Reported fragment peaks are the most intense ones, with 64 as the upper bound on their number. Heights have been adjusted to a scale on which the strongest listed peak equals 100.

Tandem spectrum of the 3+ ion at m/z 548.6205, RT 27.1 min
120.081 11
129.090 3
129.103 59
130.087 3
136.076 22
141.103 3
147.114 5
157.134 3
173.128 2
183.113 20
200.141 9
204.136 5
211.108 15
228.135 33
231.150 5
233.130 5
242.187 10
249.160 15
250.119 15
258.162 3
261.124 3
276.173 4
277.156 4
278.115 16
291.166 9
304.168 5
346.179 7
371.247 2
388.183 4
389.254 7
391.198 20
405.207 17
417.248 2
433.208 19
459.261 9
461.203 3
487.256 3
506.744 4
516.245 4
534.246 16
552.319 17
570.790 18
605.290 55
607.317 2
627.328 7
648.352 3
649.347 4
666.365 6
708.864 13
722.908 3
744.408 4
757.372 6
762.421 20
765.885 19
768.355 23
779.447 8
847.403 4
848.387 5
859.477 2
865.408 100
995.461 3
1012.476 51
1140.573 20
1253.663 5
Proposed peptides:
#1 LNYIKFPYAENSGK (prob. 99%)
Calculated mass: 1642.8355 Da
Precursor error: +2.5 ppm
Bond coverage: 12 of 13
Protein: Valine--tRNA ligase (valS, Q6LZP0)
Location: 194-207
Measured neutral mass: 1642.840 Da
Ion assignments: 120.081 [imm F] | 129.103 [y1-H2O] | 130.087 [y1-NH3] | 136.076 [imm Y] | 147.114 [y1] | 200.141 [a2] | 204.136 [y2] | 211.108 [b2-NH3] | 228.135 [b2] | 233.130 [int PY-CO] | 242.187 [int IK] | 249.160 [int YI-CO] | 250.119 [int NY-CO] | 261.124 [int PY] | 276.173 [int KF] | 277.156 [int YI] | 278.115 [int NY] | 291.166 [y3] | 388.183 [y4-NH3] | 389.254 [int IKF] | 391.198 [b3] | 405.207 [y4] | 433.208 [y8++] | 461.203 [int PYAE] | 487.256 [b4-NH3] | 506.744 [y9++] | 516.245 [y5-H2O] | 552.319 [int YIKF] | 570.790 [y10++] | 605.290 [y6] | 627.328 [y11++] | 708.864 [y12++] | 757.372 [y13-NH3++] | 762.421 [b6-NH3] | 765.885 [y13++] | 768.355 [y7] | 779.447 [b6] | 847.403 [y8-H2O] | 848.387 [y8-NH3] | 859.477 [b7-NH3] | 865.408 [y8] | 1012.476 [y9] | 1140.573 [y10] | 1253.663 [y11]

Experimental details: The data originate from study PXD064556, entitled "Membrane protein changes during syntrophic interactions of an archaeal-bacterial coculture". The study's record names Nitratidesulfovibrio vulgaris str. Hildenborough and Methanococcus maripaludis S2. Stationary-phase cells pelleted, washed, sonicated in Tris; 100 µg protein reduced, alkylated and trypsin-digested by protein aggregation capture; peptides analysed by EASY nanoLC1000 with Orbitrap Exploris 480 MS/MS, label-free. Digest: trypsin. These are HCD spectra acquired on Orbitrap Exploris 480.